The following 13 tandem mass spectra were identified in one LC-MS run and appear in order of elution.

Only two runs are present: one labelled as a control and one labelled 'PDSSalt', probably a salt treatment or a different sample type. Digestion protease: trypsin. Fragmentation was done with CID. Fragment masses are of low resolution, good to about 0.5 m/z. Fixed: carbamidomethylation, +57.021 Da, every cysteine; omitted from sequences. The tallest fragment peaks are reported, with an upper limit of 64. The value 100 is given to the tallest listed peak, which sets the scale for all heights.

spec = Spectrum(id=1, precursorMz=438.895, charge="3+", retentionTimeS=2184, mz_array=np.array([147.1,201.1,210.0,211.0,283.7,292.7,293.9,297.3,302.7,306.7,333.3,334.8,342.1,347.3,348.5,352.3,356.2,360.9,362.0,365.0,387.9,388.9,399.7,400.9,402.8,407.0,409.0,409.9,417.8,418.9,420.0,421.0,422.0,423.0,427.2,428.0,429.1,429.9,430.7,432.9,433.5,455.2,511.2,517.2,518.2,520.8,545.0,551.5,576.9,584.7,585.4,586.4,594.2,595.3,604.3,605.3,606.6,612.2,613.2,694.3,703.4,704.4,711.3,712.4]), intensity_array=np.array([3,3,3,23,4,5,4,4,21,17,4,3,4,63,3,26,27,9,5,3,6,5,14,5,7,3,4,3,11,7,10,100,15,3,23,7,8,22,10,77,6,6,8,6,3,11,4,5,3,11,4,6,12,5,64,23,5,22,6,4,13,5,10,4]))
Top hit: HIEMTVSELQK (99%)
Matched peaks: 432.9 (parent-H2O+++), 604.3 (y5), 347.3 (b6-H2O++), 356.2 (b6++), 352.3 (y6++), 605.3 (y5 13C), 612.2 (b5), 302.7 (y5++), 306.7 (b5++), 399.7 (b7++), 703.4 (y6), 584.7 (b10++), 520.8 (b9++), 711.3 (b6), 511.2 (b4), 402.8 (y7++), 517.2 (y4), 613.2 (b5 13C), 704.4 (y6 13C), 712.4 (b6 13C), 147.1 (y1)

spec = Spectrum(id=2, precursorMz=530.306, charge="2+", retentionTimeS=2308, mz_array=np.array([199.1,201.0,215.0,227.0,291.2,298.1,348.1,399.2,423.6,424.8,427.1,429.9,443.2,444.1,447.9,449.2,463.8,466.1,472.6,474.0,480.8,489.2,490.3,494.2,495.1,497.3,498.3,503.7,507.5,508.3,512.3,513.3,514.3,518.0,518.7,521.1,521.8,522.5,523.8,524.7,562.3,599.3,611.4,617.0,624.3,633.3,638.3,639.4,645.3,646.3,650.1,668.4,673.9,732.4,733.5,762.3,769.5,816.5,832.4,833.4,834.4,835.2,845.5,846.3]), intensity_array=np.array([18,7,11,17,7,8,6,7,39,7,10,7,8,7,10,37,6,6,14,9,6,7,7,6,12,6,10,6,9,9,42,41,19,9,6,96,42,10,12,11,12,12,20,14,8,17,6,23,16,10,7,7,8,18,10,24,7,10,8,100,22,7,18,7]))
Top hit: LLAEALGTSGK (99%)
Matched peaks: 833.4 (y9), 521.1 (parent-H2O++), 449.2 (y5), 762.3 (y8), 834.4 (y9 13C), 611.4 (b6), 199.1 (a2), 227.0 (b2), 633.3 (y7), 562.3 (y6), 427.1 (b4), 498.3 (b5), 474.0 (y10++), 298.1 (b3), 668.4 (b7), 399.2 (a4), 769.5 (b8), 291.2 (y3)

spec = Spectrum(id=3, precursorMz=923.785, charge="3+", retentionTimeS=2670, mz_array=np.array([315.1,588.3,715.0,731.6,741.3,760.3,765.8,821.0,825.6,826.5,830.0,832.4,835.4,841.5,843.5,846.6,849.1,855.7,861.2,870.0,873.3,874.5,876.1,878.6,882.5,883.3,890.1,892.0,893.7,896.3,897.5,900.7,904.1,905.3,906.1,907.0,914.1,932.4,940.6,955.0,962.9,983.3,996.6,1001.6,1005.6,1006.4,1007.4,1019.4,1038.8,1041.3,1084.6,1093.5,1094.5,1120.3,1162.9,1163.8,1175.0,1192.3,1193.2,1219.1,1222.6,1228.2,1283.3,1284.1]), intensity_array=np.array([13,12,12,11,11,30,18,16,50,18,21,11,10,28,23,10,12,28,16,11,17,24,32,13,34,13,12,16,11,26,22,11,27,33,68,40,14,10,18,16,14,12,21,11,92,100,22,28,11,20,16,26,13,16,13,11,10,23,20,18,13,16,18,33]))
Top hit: TADSAAATATASTPSATAESPEPPVATPAK (90%)
Matched peaks: 1006.4 (y10), 1005.6 (y21++), 825.6 (y17++), 882.5 (b20++), 876.1 (y18++), 760.3 (b9), 1019.4 (b12), 1093.5 (y11), 1007.4 (y10 13C), 830.0 (b19-H2O++), 1041.3 (y22++), 1120.3 (b13), 955.0 (y20++), 1228.2 (b27++), 861.2 (b10), 1094.5 (y11 13C), 315.1 (y3), 1222.6 (y12), 1162.9 (y25++), 588.3 (b7), 932.4 (b11)

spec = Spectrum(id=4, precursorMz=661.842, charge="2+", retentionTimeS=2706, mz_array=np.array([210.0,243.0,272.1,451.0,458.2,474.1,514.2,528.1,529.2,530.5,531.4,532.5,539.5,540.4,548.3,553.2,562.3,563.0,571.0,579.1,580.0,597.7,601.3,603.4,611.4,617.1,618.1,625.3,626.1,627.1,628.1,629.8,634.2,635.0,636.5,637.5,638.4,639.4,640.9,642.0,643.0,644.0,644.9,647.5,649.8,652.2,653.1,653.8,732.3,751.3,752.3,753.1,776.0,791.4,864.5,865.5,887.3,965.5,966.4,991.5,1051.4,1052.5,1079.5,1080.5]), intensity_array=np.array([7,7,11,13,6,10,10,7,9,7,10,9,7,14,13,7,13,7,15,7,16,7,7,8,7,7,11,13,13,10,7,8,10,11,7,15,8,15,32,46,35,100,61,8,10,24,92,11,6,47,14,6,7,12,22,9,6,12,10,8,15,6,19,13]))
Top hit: TVMSIFDKEPR (95%)
Matched peaks: 644.0 (y5), 653.1 (parent-H2O++), 1051.4 (b9), 791.4 (y6), 272.1 (y2), 514.2 (b5-H2O), 529.2 (y4), 991.5 (y8), 611.4 (y10++), 887.3 (y7-NH3), 1052.5 (b9 13C)

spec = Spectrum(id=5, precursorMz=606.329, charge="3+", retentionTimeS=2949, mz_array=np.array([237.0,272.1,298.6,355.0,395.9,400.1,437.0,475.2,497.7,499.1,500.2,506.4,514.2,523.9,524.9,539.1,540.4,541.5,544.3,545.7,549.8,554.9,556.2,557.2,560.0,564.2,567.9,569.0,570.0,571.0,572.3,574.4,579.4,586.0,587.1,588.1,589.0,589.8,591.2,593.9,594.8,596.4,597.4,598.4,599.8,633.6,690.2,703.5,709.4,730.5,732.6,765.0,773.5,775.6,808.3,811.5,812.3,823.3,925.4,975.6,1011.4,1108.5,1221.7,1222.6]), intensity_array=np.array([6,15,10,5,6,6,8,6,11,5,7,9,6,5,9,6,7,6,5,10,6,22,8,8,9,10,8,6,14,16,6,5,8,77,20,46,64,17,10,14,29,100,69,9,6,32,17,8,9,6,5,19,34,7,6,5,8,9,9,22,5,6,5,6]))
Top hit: IHPLPYADSNLPVQPR (90%)
Matched peaks: 596.4 (y5), 773.5 (b14++), 554.9 (b10++), 272.1 (y2), 497.7 (b9++), 298.6 (y5++), 545.7 (b10-H2O++), 709.4 (y6), 823.3 (y7), 703.5 (b6-H2O), 579.4 (y5-NH3), 400.1 (y3), 1108.5 (b10), 1221.7 (b11)

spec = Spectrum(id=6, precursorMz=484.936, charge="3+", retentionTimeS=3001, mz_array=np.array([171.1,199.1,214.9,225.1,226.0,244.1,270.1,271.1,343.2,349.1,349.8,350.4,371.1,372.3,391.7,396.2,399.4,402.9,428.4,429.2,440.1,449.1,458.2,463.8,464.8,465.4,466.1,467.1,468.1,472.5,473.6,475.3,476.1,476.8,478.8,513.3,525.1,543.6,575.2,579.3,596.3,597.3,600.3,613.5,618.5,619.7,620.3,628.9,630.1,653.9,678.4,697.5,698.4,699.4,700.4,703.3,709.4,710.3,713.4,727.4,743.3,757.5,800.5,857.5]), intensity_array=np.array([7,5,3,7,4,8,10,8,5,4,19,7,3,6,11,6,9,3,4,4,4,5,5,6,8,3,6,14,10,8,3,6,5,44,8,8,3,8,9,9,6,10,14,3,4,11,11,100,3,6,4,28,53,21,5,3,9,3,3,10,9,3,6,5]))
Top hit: RPGVDAFLEHLAK (90%)
Matched peaks: 600.3 (y11++), 597.3 (y5), 579.3 (y5-H2O or b6-NH3), 743.3 (b7), 513.3 (y9-H2O++), 464.8 (y8++), 596.3 (b6), 653.9 (b12++), 372.3 (b7++), 857.5 (y7), 618.5 (b11++), 525.1 (b5)

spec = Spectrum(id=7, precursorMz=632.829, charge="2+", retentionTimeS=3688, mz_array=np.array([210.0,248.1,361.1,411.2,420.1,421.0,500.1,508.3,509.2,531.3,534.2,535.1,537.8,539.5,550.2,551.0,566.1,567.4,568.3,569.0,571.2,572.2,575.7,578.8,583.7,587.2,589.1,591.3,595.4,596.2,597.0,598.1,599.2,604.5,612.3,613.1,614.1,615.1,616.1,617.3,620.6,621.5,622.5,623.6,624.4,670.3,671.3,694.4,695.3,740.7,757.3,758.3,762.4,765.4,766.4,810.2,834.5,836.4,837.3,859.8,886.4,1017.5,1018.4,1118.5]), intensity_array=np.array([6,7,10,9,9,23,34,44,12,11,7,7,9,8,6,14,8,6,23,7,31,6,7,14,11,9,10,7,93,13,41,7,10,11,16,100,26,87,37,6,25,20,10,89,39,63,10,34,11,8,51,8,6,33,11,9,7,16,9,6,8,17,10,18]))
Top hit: (ac)-SGGGQAAVSFLTK (99%)
Matched peaks: 595.4 (y5), 623.6 (parent-H2O++), 670.3 (b8), 757.3 (b9), 508.3 (y4), 500.1 (b6), 694.4 (y6), 765.4 (y7), 571.2 (b7), 568.3 (y12++), 1118.5 (b12), 1017.5 (b11), 836.4 (y8), 596.2 (y5 13C), 509.2 (y4 13C), 766.4 (y7 13C), 695.3 (y6 13C), 671.3 (b8 13C), 361.1 (y3), 1018.4 (b11 13C), 411.2 (b5-H2O), 837.3 (y8 13C), 758.3 (b9 13C), 886.4 (b10-H2O), 248.1 (y2), 572.2 (b7 13C)

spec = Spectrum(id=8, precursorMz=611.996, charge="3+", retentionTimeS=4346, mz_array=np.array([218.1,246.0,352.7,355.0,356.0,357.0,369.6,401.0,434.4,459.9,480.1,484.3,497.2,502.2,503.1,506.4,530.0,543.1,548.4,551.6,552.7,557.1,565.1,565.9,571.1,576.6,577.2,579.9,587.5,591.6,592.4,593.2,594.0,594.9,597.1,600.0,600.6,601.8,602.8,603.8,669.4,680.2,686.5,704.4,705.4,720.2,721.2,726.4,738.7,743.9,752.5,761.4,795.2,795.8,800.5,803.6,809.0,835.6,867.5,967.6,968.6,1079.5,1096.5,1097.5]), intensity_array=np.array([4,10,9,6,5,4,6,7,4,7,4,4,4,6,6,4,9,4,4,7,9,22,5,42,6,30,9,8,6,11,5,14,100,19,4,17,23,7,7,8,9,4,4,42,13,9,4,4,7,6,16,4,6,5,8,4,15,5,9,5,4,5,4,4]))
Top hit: QALALLQDNYPEFIAK (90%)
Matched peaks: 565.9 (b10++), 704.4 (y6), 557.1 (b10-H2O++), 752.5 (b13++ or y13-H2O++), 809.0 (b14++ or y14-H2O++), 705.4 (y6 13C), 669.4 (y11++), 867.5 (y7), 352.7 (y6++), 592.4 (b6-H2O), 967.6 (b9), 497.2 (b5), 218.1 (y2), 761.4 (y13++), 484.3 (b9++), 1096.5 (y9), 968.6 (b9 13C), 686.5 (y6-H2O)

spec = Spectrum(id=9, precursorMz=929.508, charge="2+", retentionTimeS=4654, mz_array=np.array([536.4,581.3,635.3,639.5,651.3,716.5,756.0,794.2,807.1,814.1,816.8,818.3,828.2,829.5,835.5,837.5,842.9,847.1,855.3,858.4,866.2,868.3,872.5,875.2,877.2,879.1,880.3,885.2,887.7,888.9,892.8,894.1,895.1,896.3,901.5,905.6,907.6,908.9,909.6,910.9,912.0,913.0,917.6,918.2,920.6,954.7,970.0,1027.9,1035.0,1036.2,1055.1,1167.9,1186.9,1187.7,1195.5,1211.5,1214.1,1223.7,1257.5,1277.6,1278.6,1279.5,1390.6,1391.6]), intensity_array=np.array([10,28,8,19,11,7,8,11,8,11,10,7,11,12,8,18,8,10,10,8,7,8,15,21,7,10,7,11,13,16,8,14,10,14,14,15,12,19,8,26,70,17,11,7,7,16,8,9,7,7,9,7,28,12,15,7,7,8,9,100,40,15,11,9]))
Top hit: ALLAVLPPEGDFPYTVR (90%)
Matched peaks: 1277.6 (y11), 1278.6 (y11 13C), 581.3 (b6), 639.5 (y11++), 837.5 (y15++), 894.1 (y16++), 1390.6 (y12), 1391.6 (y12 13C), 1223.7 (b12), 635.3 (y5), 920.6 (parent-H2O++)

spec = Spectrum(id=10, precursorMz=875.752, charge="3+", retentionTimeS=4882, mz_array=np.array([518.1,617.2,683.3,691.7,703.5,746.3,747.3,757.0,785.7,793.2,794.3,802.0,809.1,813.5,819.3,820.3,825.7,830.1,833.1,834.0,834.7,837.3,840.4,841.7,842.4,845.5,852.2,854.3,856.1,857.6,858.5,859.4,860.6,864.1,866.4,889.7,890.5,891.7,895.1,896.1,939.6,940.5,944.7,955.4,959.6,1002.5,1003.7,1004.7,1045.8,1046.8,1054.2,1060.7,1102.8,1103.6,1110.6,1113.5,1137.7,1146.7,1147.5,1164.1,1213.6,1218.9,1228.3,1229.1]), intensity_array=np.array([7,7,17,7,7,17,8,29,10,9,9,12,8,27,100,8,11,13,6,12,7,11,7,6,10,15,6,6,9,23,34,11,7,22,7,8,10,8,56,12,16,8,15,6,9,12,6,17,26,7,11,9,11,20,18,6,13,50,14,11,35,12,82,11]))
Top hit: AVYSDSDVYLFDDPLSALDAHVGR (90%)
Matched peaks: 819.3 (y22+++ or b8-H2O), 1228.3 (y22++), 895.1 (y16++), 1146.7 (y21++), 757.0 (y14++), 813.5 (y15++), 1045.8 (y19++), 683.3 (y13++), 944.7 (y17++), 1002.5 (y18++), 837.3 (b8), 794.3 (b14++), 518.1 (b5-H2O), 1113.5 (b10), 852.2 (y23+++)

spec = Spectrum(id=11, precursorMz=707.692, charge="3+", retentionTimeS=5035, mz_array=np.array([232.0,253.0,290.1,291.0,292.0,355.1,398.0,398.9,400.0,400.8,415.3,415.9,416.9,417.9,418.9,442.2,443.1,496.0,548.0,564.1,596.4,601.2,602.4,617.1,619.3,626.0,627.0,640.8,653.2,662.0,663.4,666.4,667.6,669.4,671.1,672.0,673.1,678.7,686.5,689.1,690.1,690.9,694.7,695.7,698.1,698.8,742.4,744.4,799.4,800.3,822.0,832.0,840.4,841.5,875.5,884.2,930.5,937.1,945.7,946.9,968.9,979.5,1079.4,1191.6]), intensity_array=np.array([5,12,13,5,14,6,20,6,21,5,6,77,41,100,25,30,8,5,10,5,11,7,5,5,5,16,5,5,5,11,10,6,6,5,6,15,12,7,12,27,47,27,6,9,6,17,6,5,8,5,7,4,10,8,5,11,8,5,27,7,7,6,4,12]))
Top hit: QLIGPAMYFGLMGDGQPIGR (90%)
Matched peaks: 690.1 (b13++), 442.2 (y4), 945.7 (b18++), 1191.6 (b11), 662.0 (b12++), 884.2 (y17++), 596.4 (b11++), 840.4 (b16++), 799.4 (y8), 443.1 (y4 13C), 930.5 (y9), 355.1 (b3), 742.4 (y7), 232.0 (y2), 800.3 (y8 13C)

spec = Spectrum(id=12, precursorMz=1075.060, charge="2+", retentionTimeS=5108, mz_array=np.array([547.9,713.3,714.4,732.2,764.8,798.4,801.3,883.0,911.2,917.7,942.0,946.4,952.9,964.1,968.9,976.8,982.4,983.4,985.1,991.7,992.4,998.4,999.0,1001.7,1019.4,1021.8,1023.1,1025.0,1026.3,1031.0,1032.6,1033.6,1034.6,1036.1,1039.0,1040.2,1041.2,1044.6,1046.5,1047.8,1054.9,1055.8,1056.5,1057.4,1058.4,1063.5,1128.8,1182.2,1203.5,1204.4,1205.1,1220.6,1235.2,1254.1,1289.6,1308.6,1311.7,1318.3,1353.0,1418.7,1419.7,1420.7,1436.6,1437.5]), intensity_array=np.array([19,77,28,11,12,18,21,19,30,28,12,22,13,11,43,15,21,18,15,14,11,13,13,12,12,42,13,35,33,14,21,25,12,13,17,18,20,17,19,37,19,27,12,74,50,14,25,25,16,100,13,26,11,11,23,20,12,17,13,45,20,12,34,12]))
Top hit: GALTSLVSSLSSEGFPQLAER (90%)
Matched peaks: 713.3 (y6), 1418.7 (b15-H2O), 1436.6 (b15), 714.4 (y6 13C), 1220.6 (y11), 1289.6 (b14), 1419.7 (b15-H2O 13C), 1046.5 (y9), 798.4 (b9-H2O), 1203.5 (y11-NH3), 1437.5 (b15 13C), 1420.7 (y13)

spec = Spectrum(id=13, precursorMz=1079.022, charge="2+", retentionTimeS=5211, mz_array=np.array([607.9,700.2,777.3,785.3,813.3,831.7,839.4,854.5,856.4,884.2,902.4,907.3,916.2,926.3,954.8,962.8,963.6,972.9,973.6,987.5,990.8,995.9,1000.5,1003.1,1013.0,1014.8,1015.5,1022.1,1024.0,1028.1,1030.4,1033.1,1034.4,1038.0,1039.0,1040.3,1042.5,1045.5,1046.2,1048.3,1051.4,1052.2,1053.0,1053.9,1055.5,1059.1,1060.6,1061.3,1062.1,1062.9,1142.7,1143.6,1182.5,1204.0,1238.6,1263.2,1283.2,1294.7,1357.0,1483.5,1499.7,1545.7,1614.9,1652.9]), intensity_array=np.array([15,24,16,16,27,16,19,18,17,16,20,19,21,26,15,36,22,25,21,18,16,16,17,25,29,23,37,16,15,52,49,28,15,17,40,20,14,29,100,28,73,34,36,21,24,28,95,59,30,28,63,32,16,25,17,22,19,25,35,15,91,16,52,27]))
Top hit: VLMQADPFLSELTNMYER (99%)
Matched peaks: 1499.7 (y12), 1614.9 (y13), 1015.5 (b9), 813.3 (y6), 926.3 (y7), 972.9 (y16++), 1055.5 (y8), 902.4 (b8), 987.5 (a9)